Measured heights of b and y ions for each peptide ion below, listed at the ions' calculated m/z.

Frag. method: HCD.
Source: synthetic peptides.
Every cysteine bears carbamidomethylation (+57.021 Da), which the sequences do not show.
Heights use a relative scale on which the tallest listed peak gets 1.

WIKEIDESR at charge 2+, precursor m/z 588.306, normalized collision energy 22
175.119 = 0.022 y1
262.151 = 0.280 y2
300.171 = 0.414 b2
391.194 = 0.280 y3
428.266 = 0.058 b3
438.725 = 1.000 y7²⁺
495.267 = 0.169 y8²⁺
506.221 = 0.114 y4
557.308 = 0.123 b4
619.305 = 0.248 y5
670.392 = 0.050 b5
748.347 = 0.484 y6
785.419 = 0.203 b6
876.442 = 0.894 y7
914.462 = 0.151 b7
989.526 = 0.069 y8
1001.494 = 0.017 b8

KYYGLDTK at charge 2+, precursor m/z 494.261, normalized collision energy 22
147.113 = 0.046 y1
248.160 = 1.000 y2
292.166 = 0.084 b2
363.187 = 0.034 y3
430.213 = 0.007 y7²⁺
455.229 = 0.034 b3
533.293 = 0.076 y5
625.334 = 0.018 b5
696.356 = 0.396 y6
740.361 = 0.894 b6
841.409 = 0.058 b7
859.420 = 0.634 y7

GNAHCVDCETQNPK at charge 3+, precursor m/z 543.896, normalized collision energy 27
244.166 = 0.326 y2
294.161 = 0.110 y5²⁺
358.208 = 0.234 y3
377.650 = 0.203 b7²⁺
438.698 = 0.241 y7²⁺
457.666 = 0.129 b8²⁺
486.267 = 0.233 y4
587.315 = 1.000 y5
639.267 = 0.159 b6
694.290 = 0.121 y11²⁺
716.357 = 0.537 y6
754.294 = 0.362 b7
876.388 = 0.392 y7

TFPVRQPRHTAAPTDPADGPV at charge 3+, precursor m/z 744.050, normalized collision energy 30
215.139 = 0.531 y2
249.123 = 0.017 b2
272.160 = 0.182 y3
387.187 = 0.037 y4
555.277 = 0.105 y6
560.312 = 0.013 b9²⁺
601.346 = 0.009 b5
646.355 = 0.029 b11²⁺
670.304 = 0.011 y7
681.873 = 0.125 b12²⁺
780.923 = 0.044 b14²⁺
838.437 = 1.000 b15²⁺
922.482 = 0.209 b17²⁺
979.995 = 0.357 b18²⁺
991.514 = 0.023 y19²⁺
1008.506 = 0.452 b19²⁺

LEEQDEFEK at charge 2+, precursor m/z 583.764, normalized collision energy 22
147.113 = 0.074 y1
243.134 = 0.674 b2
276.155 = 0.043 y2
372.177 = 0.102 b3
398.180 = 0.009 y6²⁺
423.224 = 0.064 y3
462.701 = 0.078 y7²⁺
500.235 = 0.043 b4
527.222 = 0.066 y8²⁺
552.266 = 0.064 y4
615.262 = 0.031 b5
667.293 = 0.140 y5
744.305 = 0.018 b6
795.352 = 0.188 y6
891.373 = 0.021 b7
924.395 = 1.000 y7
1020.416 = 0.034 b8
1053.437 = 0.225 y8

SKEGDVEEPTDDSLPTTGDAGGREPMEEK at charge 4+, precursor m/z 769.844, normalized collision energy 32
147.113 = 0.043 y1
216.134 = 0.032 b2
276.155 = 0.066 y2
345.177 = 0.014 b3
373.172 = 0.018 b7²⁺
405.198 = 0.021 y3
517.225 = 0.029 b5
525.575 = 0.173 y15³⁺
536.743 = 0.037 b10²⁺
552.261 = 0.076 y10²⁺
563.270 = 0.008 y16³⁺
616.294 = 0.052 b6
633.291 = 0.052 y5
638.285 = 0.056 y12²⁺
651.770 = 0.018 b12²⁺
688.809 = 0.166 y13²⁺
695.286 = 0.021 b13²⁺
734.999 = 0.031 y21³⁺
739.333 = 0.139 y14²⁺
745.336 = 0.081 b7
751.828 = 0.015 b14²⁺
787.859 = 1.000 y15²⁺
815.361 = 0.012 b24³⁺
844.401 = 0.042 y16²⁺
874.379 = 0.119 b8
887.917 = 0.043 y17²⁺
918.435 = 0.010 y7
945.431 = 0.038 y18²⁺
975.456 = 0.019 y8
1002.944 = 0.039 y19²⁺
1032.478 = 0.031 y9
1053.468 = 0.027 y20²⁺
1072.479 = 0.018 b10
1101.995 = 0.009 y21²⁺
1103.515 = 0.064 y10
1187.506 = 0.013 b11
1275.563 = 0.027 y12
1302.533 = 0.013 b12
1376.611 = 0.031 y13
1389.565 = 0.042 b13
1477.659 = 0.013 y14
1502.649 = 0.028 b14
1574.712 = 0.011 y15

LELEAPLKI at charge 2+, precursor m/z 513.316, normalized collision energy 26
132.102 = 0.040 y1
243.134 = 0.843 b2
260.197 = 0.108 y2
356.218 = 0.087 b3
373.281 = 0.009 y3
392.252 = 0.073 y7²⁺
456.774 = 0.017 y8²⁺
470.334 = 0.253 y4
485.261 = 0.062 b4
541.371 = 0.265 y5
556.298 = 0.039 b5
670.413 = 0.259 y6
766.435 = 0.037 b7
783.497 = 1.000 y7
894.529 = 0.055 b8
912.540 = 0.236 y8

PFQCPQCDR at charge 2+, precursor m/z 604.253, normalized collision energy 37
175.119 = 0.344 y1
245.128 = 0.340 b2
290.146 = 0.047 y2
338.148 = 0.095 y5²⁺
373.187 = 0.204 b3
418.163 = 0.020 y6²⁺
450.177 = 0.086 y3
533.218 = 0.031 b4
578.235 = 0.065 y4
675.288 = 1.000 y5
835.319 = 0.587 y6
963.377 = 0.455 y7
1110.446 = 0.370 y8

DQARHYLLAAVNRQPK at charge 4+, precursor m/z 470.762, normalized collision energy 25
147.113 = 0.057 y1
244.093 = 0.095 b2
244.166 = 0.062 y2
304.649 = 0.260 b5²⁺
321.688 = 0.035 y5²⁺
371.222 = 0.032 y6²⁺
386.180 = 0.450 b6²⁺
406.741 = 0.046 y7²⁺
424.919 = 0.088 y11³⁺
442.259 = 1.000 y8²⁺
442.722 = 0.270 b7²⁺
470.605 = 0.627 y12³⁺
498.801 = 0.891 y9²⁺
522.639 = 0.062 y13³⁺
534.783 = 0.145 b9²⁺
546.318 = 0.700 y14³⁺
555.343 = 0.622 y10²⁺
570.301 = 0.182 b10²⁺
608.290 = 0.310 b5
636.875 = 0.249 y11²⁺
642.368 = 0.052 y5
771.353 = 0.060 b6

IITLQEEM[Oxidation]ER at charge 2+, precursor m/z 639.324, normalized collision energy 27
175.119 = 0.035 y1
227.175 = 0.437 b2
304.162 = 0.027 y2
328.223 = 0.278 b3
419.174 = 0.115 y6²⁺
441.307 = 0.028 b4
451.197 = 0.047 y3
475.716 = 0.063 y7²⁺
526.240 = 0.144 y8²⁺
569.366 = 0.022 b5
580.240 = 0.132 y4
582.782 = 0.048 y9²⁺
698.408 = 0.015 b6
709.282 = 0.337 y5
837.341 = 0.567 y6
950.425 = 0.281 y7
1051.472 = 1.000 y8
1164.557 = 0.048 y9

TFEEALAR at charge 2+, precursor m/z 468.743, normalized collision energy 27
175.119 = 0.033 y1
215.642 = 0.004 y4²⁺
246.156 = 0.058 y2
249.123 = 0.305 b2
344.685 = 0.005 y6²⁺
359.240 = 0.059 y3
378.166 = 0.042 b3
418.219 = 0.055 y7²⁺
430.277 = 0.158 y4
507.209 = 0.011 b4
559.320 = 0.310 y5
578.246 = 0.005 b5
688.362 = 1.000 y6
691.330 = 0.002 b6
835.431 = 0.051 y7

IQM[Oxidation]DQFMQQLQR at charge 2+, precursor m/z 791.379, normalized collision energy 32
175.119 = 0.491 y1
242.150 = 0.834 b2
303.178 = 0.538 y2
389.185 = 0.113 b3
416.262 = 0.421 y3
504.212 = 0.081 b4
544.320 = 0.456 y4
672.379 = 0.799 y5
734.837 = 0.050 y11²⁺
779.339 = 0.057 b6
803.419 = 0.989 y6
950.488 = 1.000 y7
1038.438 = 0.047 b8
1078.546 = 0.565 y8
1166.497 = 0.045 b9
1193.573 = 0.751 y9
1340.609 = 0.497 y10